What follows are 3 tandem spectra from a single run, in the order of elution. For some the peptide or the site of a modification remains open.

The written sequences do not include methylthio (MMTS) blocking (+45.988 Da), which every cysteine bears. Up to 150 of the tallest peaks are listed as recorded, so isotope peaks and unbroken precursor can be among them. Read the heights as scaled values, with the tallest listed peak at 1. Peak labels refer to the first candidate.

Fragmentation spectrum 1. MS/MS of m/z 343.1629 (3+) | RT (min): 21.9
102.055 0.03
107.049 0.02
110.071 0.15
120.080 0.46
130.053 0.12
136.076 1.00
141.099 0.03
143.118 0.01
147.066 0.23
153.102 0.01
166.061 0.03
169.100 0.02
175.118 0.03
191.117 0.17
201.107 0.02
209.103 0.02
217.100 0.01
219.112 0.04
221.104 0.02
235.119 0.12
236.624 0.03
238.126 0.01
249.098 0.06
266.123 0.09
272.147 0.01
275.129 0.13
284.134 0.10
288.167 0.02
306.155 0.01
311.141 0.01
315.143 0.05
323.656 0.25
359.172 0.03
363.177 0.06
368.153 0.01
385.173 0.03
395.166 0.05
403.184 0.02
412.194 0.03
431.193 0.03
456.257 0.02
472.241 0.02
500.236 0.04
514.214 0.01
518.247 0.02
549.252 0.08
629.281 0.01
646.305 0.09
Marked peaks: nothing assigned
Putative peptide: not identified
Precursor neutral mass: 1026.467 Da

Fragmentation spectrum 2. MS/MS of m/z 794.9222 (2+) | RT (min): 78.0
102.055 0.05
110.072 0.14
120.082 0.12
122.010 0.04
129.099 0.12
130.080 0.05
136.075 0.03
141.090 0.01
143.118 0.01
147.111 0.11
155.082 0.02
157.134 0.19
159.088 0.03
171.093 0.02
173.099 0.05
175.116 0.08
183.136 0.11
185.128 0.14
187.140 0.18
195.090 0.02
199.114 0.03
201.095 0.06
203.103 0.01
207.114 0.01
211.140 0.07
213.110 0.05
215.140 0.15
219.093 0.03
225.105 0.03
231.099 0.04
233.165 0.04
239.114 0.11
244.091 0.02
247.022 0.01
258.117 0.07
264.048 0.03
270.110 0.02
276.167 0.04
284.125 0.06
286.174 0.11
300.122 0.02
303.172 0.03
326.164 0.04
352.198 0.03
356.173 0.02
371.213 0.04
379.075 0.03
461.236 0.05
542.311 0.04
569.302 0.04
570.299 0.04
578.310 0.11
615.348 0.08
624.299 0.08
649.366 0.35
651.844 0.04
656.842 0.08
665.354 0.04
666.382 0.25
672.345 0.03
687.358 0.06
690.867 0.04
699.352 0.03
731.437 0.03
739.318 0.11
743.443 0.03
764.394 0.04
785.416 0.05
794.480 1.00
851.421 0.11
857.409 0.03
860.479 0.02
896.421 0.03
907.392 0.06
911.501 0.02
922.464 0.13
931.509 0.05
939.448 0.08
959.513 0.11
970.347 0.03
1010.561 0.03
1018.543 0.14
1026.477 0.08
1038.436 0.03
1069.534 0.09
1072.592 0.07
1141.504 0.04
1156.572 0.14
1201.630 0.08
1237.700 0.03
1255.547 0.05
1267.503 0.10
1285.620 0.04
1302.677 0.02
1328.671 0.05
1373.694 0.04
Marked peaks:
  147.111 y1
  731.437 y6
  860.479 y7
  931.509 y8
  1018.543 y9
  578.310 y10++
  1302.677 y11
  651.844 y11++
  1373.694 y12
  687.358 y12++
  215.140 b2
  286.174 b3
  570.299 b5
  857.409 b8
  1328.671 b12
  569.302 y10-H2O++
  1285.620 y11-NH3
  542.311 a5
  785.416 precursor-H2O++
  356.173 internal AFH
  102.055 imm(E)
  110.072 imm(H)
  120.082 imm(F)
Putative peptide: TIAFHSAETLEQIK via the M+1 peak (confident, 99%)
PTMs: none; Explained intensity: 21%; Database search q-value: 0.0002; Protein match: Serine-threonine kinase receptor-associated protein (STRAP, Q5ZL33); Precursor neutral mass: 1587.830 Da (M+1 peak)

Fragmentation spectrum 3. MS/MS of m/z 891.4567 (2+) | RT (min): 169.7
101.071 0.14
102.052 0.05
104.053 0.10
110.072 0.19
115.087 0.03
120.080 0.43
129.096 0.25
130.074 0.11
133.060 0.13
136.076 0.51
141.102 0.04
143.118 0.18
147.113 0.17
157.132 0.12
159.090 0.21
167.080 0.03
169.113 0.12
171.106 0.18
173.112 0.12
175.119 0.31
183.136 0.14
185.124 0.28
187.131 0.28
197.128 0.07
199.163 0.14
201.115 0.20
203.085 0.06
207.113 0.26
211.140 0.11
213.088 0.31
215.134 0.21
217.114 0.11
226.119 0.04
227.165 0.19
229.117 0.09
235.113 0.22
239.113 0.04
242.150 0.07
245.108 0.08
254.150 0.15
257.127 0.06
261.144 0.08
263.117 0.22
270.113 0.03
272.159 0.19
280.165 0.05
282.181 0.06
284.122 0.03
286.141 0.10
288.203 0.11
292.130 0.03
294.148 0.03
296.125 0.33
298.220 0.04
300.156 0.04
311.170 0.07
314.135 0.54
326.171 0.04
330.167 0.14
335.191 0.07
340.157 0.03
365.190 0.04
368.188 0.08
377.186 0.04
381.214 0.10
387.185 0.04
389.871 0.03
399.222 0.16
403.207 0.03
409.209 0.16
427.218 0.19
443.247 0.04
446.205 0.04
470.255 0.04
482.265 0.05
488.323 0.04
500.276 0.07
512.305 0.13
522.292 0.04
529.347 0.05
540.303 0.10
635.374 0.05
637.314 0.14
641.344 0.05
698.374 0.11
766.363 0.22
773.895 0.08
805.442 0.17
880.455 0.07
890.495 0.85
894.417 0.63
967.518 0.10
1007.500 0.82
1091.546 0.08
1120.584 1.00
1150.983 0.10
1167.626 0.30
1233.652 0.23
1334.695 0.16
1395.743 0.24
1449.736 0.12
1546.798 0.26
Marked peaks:
  175.119 y1
  288.203 y2
  488.323 y4
  637.314 y5
  766.363 y6
  894.417 y7
  1007.500 y8
  1120.584 y9
  1233.652 y10
  1334.695 y11
  1449.736 y12
  1546.798 y13
  773.895 y13++
  207.113 a2
  284.122 internal APD
  296.125 internal PDT-H2O
  314.135 internal PDT
  330.167 internal DTI
  427.218 internal PDTI
  443.247 internal DTIL
  540.303 internal PDTIL
  101.071 imm(Q)
  136.076 imm(Y)
Putative peptide: YAPDTILLQECSLLR via the M+1 peak (confident, 99%)
PTMs: only the fixed ones; Explained intensity: 40%; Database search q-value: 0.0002; Protein match: catechol O-methyltransferase (COMT, A0A8V1A5Z7); Precursor neutral mass: 1780.899 Da (M+1 peak)

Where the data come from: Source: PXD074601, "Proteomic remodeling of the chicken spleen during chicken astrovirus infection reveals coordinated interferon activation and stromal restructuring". The sample was prepared from Gallus gallus. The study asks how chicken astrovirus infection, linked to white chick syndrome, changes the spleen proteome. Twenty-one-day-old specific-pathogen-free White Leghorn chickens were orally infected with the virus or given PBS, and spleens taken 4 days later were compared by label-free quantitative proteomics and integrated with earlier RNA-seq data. Sample details: strain: specific-pathogen-free White Leghorn; material: spleen; time: 4 days post-infection. The enzyme used for digestion was trypsin. Instrument: Q Exactive.